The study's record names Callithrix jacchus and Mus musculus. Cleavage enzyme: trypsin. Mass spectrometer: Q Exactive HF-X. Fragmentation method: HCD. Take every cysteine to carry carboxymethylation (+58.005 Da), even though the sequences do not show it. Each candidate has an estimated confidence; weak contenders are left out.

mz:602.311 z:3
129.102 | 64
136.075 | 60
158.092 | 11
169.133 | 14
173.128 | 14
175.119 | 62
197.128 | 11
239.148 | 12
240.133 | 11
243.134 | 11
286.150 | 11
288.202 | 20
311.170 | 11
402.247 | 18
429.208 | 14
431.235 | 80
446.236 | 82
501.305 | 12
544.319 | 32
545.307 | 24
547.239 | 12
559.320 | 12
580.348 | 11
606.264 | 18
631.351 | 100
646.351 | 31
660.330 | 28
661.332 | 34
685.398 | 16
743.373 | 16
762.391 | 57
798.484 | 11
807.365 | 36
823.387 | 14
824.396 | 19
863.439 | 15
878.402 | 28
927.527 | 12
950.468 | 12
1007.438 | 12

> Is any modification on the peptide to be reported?
No, nothing to report.

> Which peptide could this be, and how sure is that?
1. KRVETALEACSLPSSR, near certain, 99%

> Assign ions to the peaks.
y1-NH3+ = 158.092 | y1+ = 175.119 | y4-NH3+ = 429.208 | y4+ = 446.236 | y5+ = 559.320 | y6+ = 646.351 | b6+ = 685.398 | b7+ = 798.484 | y7+ = 807.365 | y8+ = 878.402 | b8+ = 927.527 | y9+ = 1007.438